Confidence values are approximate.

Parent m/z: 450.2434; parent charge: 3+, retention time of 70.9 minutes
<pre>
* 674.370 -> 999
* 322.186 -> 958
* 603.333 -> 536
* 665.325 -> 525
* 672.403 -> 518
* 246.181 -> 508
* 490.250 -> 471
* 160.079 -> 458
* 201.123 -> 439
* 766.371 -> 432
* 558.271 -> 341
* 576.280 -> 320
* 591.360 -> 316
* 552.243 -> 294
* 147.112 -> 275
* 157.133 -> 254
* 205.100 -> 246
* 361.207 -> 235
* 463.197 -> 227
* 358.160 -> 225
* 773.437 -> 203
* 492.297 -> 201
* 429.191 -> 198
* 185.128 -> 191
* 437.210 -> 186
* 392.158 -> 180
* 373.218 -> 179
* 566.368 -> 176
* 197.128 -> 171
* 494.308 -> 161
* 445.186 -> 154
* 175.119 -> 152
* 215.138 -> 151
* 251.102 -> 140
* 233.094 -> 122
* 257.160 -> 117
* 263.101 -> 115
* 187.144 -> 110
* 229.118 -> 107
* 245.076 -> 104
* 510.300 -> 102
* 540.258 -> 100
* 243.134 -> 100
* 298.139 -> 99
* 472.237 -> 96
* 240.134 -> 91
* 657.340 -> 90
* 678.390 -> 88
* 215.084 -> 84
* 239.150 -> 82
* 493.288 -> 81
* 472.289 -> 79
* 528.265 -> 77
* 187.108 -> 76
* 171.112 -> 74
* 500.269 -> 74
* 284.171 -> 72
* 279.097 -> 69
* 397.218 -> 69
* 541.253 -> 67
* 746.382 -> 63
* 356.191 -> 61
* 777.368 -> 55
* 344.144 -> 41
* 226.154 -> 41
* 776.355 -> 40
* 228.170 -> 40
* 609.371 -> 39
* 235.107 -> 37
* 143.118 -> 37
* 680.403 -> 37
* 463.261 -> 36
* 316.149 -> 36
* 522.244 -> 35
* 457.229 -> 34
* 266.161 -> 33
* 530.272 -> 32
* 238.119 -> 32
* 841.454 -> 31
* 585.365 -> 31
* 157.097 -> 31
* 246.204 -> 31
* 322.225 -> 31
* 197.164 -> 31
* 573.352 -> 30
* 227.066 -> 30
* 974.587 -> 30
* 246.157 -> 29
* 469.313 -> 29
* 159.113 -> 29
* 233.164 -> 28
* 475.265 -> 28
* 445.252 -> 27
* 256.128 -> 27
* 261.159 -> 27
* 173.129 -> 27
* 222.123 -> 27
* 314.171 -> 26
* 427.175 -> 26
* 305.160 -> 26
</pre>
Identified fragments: 147.112 y1, 246.181 y2, 361.207 y3, 490.250 y4, 603.333 y5, 674.370 y6, 773.437 y7, 257.160 b2, 392.158 b3, 463.197 b4, 576.280 b5, 746.382 b7, 228.170 y2-18, 472.237 y4-18, 239.150 b2-18, 240.134 b2-17, 445.186 b4-18, 558.271 b5-18, 657.340 b6-18, 841.454 b8-18, 314.171 internal-ALE, 344.144 internal-EDV, 358.160 internal-LED, 457.229 internal-LEDV
What it could be: {"KQC[Dioxidation]ALVALEDVK": "very likely, 90%"}
Modifications: dioxidation on C3
Monoisotopic mass: 1347.7068 Da
Precursor mass error: +1.2 ppm
Bonds covered: 10 of 11
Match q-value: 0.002
Protein: 6-phosphofructo-2-kinase/fructose-2,6-bisphosphatase 2 (Pfkfb2, Q9JJH5)
Location: 106-117
Protein's organism: Rattus norvegicus

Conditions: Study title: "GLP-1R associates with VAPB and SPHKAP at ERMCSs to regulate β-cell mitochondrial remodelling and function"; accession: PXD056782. Sample source (organism): Rattus norvegicus. Proteins were subjected to digestion with trypsin. The mass spectrometer used was Q Exactive, with HCD as the fragmentation method.